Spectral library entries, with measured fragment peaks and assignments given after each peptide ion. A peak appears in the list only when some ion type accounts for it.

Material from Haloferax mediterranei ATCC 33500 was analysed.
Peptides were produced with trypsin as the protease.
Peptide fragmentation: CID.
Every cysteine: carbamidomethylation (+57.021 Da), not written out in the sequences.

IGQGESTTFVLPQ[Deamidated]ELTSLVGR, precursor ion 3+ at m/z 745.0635
(70.064,0.27) = imm P
(72.080,0.65) = imm V
(86.096,1.00) = imm L/I
(120.079,0.20) = imm F
(175.116,0.14) = y1
(213.159,0.09) = int(VL)
(227.103,0.13) = int(PQ[Deamidated])
(232.142,0.14) = y2
(331.207,0.13) = y3
(356.143,0.17) = int(PQ[Deamidated]E)
(444.289,0.10) = y4
(485.233,0.14) = b5
(531.326,0.09) = y5
(550.803,0.53) = y10^2
(632.381,0.17) = y6
(756.352,0.07) = b8-H2O
(874.491,0.09) = y8
(921.433,0.10) = b9
(1002.487,0.08) = b10-H2O
(1020.488,0.22) = b10
(1100.597,0.39) = y10
(1133.579,0.13) = b11
P(correct): 95%